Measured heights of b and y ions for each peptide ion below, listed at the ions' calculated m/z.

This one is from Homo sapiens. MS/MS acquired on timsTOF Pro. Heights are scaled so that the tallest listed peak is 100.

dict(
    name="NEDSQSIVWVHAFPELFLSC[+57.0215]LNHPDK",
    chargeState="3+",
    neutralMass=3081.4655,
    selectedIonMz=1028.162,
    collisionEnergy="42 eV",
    mz_array=[244.09, 359.12, 359.19, 574.21, 610.29, 615.80, 723.38, 774.33, 785.39, 873.39, 1105.55],
    intensity_array=[74, 59, 50, 60, 100, 85, 21, 82, 73, 36, 94],
    ann=["b2", "b3", "y3", "b5", "y5", "y10 2+", "y6", "b7", "y13 2+", "b8", "y18 2+"]
)

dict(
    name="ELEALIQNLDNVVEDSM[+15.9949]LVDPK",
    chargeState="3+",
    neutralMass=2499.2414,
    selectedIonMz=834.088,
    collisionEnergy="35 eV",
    mz_array=[359.19, 443.21, 458.26, 556.30, 669.38, 797.44, 805.41, 911.48, 920.44, 1049.48, 1148.55],
    intensity_array=[87, 94, 87, 90, 12, 79, 77, 45, 56, 100, 24],
    ann=["y3", "b4", "y4", "b5", "b6", "b7", "y7", "b8", "y8", "y9", "y10"]
)

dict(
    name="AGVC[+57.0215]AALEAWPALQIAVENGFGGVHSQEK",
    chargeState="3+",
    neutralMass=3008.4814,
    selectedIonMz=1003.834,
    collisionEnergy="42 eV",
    mz_array=[388.16, 421.21, 459.20, 491.25, 530.24, 628.30, 643.32, 644.80, 694.33, 772.37, 784.39, 841.42, 843.40, 991.01, 1029.48, 1045.51, 1084.05, 1119.57, 1126.54, 1184.09, 1240.63, 1276.15, 1311.67],
    intensity_array=[38, 57, 25, 35, 44, 42, 46, 29, 11, 30, 100, 50, 31, 37, 28, 11, 20, 36, 34, 4, 6, 30, 33],
    ann=["b4", "y8 2+", "b5", "y4", "b6", "y5", "b7", "y12 2+", "y13 2+", "b8", "y7", "y8", "b9", "y19 2+", "b10", "y10", "y20 2+", "y21 2+", "b11", "y22 2+", "y23 2+", "y24 2+", "y25 2+"]
)

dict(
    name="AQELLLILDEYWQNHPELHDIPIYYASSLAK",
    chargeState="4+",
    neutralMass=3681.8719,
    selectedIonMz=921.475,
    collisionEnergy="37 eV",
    mz_array=[329.15, 442.23, 505.30, 555.31, 556.80, 668.40, 739.39, 781.48, 860.45, 894.57, 902.46, 908.98, 1034.53, 1112.60, 1191.60],
    intensity_array=[69, 58, 54, 27, 98, 21, 54, 45, 100, 38, 36, 46, 47, 27, 60],
    ann=["b3", "b4", "y5", "b5", "y10 2+", "b6", "y13 2+", "b7", "y15 2+", "b8", "y8", "y16 2+", "y18 2+", "y10", "y20 2+"]
)

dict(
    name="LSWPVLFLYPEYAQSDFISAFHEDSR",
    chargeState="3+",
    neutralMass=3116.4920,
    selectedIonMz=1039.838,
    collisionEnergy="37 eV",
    mz_array=[387.20, 484.26, 696.41, 805.37, 843.48, 956.56, 999.95, 1211.55, 1410.63],
    intensity_array=[77, 99, 45, 96, 100, 82, 97, 54, 32],
    ann=["b3", "b4", "b6", "y14 2+", "b7", "b8", "y17 2+", "y20 2+", "y12"]
)

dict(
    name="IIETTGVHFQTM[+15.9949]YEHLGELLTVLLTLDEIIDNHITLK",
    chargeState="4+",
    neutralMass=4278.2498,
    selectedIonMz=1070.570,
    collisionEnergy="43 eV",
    mz_array=[474.33, 712.39, 725.43, 840.46, 851.46, 953.54, 1066.63, 1195.67, 1428.75],
    intensity_array=[27, 76, 52, 32, 100, 30, 54, 38, 39],
    ann=["y4", "y12 2+", "y6", "y7", "b8", "y8", "y9", "y10", "b25 2+"]
)

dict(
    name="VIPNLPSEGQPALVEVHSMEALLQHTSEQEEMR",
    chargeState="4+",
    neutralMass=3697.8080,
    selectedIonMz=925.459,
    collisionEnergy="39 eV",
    mz_array=[213.16, 424.26, 537.34, 573.75, 692.30, 908.38, 959.94, 1248.60, 1332.64],
    intensity_array=[75, 65, 41, 100, 48, 23, 24, 52, 52],
    ann=["b2", "b4", "b5", "y9 2+", "y5", "y7", "y16 2+", "y21 2+", "y23 2+"]
)